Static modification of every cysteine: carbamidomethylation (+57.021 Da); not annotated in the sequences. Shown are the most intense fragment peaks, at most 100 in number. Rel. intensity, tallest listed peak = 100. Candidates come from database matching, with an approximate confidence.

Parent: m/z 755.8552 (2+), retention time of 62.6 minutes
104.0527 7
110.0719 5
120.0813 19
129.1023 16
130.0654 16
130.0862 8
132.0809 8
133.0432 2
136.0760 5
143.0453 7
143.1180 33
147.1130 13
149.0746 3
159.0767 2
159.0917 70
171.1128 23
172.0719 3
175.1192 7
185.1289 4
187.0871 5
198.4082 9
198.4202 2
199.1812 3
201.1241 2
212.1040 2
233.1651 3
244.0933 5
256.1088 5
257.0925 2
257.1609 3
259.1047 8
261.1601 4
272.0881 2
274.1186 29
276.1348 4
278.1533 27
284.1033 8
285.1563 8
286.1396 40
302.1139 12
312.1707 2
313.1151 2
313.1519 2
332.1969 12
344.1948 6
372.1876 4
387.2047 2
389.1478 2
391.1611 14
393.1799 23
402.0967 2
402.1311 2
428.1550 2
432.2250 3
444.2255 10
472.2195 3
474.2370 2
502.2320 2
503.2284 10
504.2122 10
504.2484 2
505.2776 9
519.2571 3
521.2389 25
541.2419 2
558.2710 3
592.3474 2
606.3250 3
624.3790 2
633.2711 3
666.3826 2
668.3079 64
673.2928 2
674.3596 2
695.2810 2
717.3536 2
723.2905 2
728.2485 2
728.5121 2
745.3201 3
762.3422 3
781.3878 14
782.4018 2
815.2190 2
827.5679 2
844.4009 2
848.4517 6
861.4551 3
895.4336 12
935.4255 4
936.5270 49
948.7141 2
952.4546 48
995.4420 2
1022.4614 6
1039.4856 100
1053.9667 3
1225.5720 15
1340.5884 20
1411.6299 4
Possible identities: {"VADWSGNIFQDMK": "very strong, 99%"}
Modified residues: none; Monoisotopic mass: 1509.6922 Da; Mass error: +2.4 ppm; Explained intensity: 74%; Bonds covered: 12 of 12; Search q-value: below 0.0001; Source protein: Eukaryotic translation initiation factor 3 subunit D (A0A5K4F2J9); Residues: 48-60; Precursor neutral mass: 1509.696 Da; Order taken from the database: none
Peaks accounted for: 1039.4856 = y9 | 159.0917 = immonium W | 668.3079 = y5 | 952.4546 = y8 | 286.1396 = b3 | 143.1180 = a2 | 274.1186 = int WS | 278.1533 = y2 | 521.2389 = y4 | 171.1128 = b2 | 393.1799 = y3 | 1340.5884 = y11 | 120.0813 = immonium F | 129.1023 = y1-18 | 1225.5720 = y10 | 391.1611 = int FQD | 781.3878 = y6 | 147.1130 = y1 | 302.1139 = int DW | 895.4336 = y7 | 504.2122 = y4-17 | 444.2255 = a4 | 503.2284 = y4-18 | 259.1047 = int SGN | 285.1563 = int GNI | 130.0862 = y1-17 | 104.0527 = immonium M | 1022.4614 = y9-17 | 256.1088 = int WS-18 | 244.0933 = int QD | 276.1348 = int FQ | 935.4255 = y8-17 | 1411.6299 = y12 | 372.1876 = int SGNI | 261.1601 = int IF | 432.2250 = int GNIF | 172.0719 = int GN | 233.1651 = int IF-28 | 472.2195 = b4 | 504.2484 = int IFQD | 389.1478 = int DWS | 541.2419 = b5-18

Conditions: In terms of species, the sample is from Schistosoma mansoni. Experimental condition: material: esophageal fragment; time: adult, 45 days after mouse infection. Digestion was done with trypsin.